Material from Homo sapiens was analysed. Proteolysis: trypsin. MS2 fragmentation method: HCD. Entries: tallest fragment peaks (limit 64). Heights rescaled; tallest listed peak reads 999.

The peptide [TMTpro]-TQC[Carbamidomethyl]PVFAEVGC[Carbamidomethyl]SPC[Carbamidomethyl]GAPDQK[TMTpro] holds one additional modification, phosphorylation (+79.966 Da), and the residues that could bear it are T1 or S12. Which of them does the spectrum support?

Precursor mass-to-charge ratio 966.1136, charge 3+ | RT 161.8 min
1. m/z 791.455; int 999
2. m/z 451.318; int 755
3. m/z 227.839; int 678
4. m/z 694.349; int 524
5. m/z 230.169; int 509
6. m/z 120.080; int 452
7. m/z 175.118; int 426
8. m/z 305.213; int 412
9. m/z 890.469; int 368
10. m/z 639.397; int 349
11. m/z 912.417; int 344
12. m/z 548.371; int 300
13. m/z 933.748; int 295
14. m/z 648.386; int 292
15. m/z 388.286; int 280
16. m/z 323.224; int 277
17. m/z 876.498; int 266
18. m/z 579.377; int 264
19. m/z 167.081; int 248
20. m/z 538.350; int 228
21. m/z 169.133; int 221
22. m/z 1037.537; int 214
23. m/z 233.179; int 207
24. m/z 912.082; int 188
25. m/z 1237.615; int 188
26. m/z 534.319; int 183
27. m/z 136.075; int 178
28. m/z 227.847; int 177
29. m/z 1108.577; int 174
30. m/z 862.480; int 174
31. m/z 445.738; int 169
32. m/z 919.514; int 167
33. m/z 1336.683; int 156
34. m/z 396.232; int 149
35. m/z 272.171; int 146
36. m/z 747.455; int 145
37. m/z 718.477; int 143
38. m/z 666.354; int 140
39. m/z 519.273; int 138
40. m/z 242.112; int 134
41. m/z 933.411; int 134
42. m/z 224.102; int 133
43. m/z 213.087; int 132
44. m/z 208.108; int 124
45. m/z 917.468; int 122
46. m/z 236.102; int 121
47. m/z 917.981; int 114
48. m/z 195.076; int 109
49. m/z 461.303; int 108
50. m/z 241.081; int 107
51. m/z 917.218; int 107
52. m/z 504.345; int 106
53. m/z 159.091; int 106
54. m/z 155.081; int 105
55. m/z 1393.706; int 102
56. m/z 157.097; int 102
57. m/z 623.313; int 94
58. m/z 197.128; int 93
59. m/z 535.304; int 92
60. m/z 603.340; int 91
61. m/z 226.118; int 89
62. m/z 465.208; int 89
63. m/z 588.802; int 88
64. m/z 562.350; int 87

S12 fits b3 at 694.349, b5 at 890.469 and b6 at 1037.537; the alternative, T1, fails to. The modified site is S12, giving [TMTpro]-TQC[Carbamidomethyl]PVFAEVGC[Carbamidomethyl]S[Phospho]PC[Carbamidomethyl]GAPDQK[TMTpro].

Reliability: 0.99
Ion assignments: 451.318 [y1]; 579.377 [y2]; 791.455 [y4]; 396.232 [y4++]; 919.514 [y6]; 588.802 [y8++]; 534.319 [b2]; 694.349 [b3]; 890.469 [b5]; 1037.537 [b6]; 1108.577 [b7]; 1237.615 [b8]; 1336.683 [b9]; 1393.706 [b10]; 562.350 [y2-NH3]; 623.313 [y9-H3PO4++]; 666.354 [a3]; 862.480 [a5]; 226.118 [internal GAP]; 120.080 [Imm-F]; 305.213 [cleaved tag]